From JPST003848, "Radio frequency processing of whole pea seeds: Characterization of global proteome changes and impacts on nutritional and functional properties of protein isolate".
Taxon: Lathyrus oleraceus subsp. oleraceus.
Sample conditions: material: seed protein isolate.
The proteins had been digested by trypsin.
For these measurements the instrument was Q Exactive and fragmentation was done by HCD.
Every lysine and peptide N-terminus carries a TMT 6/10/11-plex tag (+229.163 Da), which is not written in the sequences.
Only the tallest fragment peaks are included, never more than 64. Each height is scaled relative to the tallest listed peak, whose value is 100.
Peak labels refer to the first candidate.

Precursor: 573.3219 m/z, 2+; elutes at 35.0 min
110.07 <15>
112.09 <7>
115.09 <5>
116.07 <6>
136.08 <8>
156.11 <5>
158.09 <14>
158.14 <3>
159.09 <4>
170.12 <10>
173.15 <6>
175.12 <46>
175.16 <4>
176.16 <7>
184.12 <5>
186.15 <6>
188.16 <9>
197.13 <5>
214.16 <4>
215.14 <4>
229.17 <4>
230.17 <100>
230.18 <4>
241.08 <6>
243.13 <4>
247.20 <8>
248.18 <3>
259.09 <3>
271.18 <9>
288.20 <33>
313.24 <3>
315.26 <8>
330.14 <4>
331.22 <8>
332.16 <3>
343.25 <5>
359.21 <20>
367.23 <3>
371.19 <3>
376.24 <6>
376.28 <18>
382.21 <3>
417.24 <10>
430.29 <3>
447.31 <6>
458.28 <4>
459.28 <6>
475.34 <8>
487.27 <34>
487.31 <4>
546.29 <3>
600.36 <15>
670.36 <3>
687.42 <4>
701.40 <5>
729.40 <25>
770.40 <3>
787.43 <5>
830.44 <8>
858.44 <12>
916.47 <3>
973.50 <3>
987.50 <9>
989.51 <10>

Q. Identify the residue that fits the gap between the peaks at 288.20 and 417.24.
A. The spacing comes out at 129.04. That corresponds to glutamate (E), residue mass 129.04.

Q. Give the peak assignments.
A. 175.12 y1 +R, 288.20 y2 +L, 417.24 y3 +E, 546.29 y4 +E, 787.43 y6 +QI, 359.21 b1 +E, 487.27 b2 +Q, 600.36 b3 +I, 729.40 b4 +E, 858.44 b5 +E, 158.09 y1-NH3, 271.18 y2-NH3, 770.40 y6-NH3, 331.22 a1, 459.28 a2, 701.40 a4, 830.44 a5, 371.19 internal QIE, 112.09 immonium R-NH3, 230.17 tag ion

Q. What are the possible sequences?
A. EQIEELR [0.99]

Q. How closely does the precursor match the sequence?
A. The expected m/z is 573.3218, making the error +0.1 ppm.